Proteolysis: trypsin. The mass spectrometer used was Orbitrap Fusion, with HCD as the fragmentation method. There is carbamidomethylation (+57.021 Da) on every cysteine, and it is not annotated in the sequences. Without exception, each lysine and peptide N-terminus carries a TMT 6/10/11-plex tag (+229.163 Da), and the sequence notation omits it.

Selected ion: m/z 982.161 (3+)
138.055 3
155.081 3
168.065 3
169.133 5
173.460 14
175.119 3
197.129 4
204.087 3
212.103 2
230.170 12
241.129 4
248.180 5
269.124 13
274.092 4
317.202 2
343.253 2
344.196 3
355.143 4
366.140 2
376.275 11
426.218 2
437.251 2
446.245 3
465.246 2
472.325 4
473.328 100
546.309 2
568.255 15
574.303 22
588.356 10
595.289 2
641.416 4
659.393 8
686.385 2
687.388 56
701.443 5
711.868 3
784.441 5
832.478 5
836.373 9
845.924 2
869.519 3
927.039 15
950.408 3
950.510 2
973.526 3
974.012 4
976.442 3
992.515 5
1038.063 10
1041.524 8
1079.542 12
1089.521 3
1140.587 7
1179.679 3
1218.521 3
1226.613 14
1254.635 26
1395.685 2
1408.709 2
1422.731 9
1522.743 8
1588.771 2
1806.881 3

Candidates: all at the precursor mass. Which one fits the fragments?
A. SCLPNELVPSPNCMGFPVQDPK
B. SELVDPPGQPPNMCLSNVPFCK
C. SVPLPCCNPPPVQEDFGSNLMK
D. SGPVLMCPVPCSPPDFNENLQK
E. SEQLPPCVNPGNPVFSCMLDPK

E, i.e. SEQLPPCVNPGNPVFSCMLDPK. Match counts for b and y ions: 4 for A, 3 for B, 5 for C, 2 for D and 21 for E.

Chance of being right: 99%
Peak labels: 376.275 y1 | 473.328 y2 | 588.356 y3 | 701.443 y4 | 832.478 y5 | 992.515 y6 | 1079.542 y7 | 1226.613 y8 | 1422.731 y10 | 711.868 y10^2 | 845.924 y13^2 | 317.202 b1 | 446.245 b2 | 574.303 b3 | 687.388 b4 | 784.441 b5 | 1041.524 b7 | 1140.587 b8 | 1254.635 b9 | 1408.709 b11 | 1522.743 b12 | 546.309 a3 | 659.393 a4 | 155.081 int. PG | 169.133 int. PV-CO | 197.129 int. PV | 212.103 int. NP | 269.124 int. NPG | 344.196 int. PVF | 355.143 int. PPC | 465.246 int. PGNPV | 568.255 int. PPCVN | 230.170 cleaved tag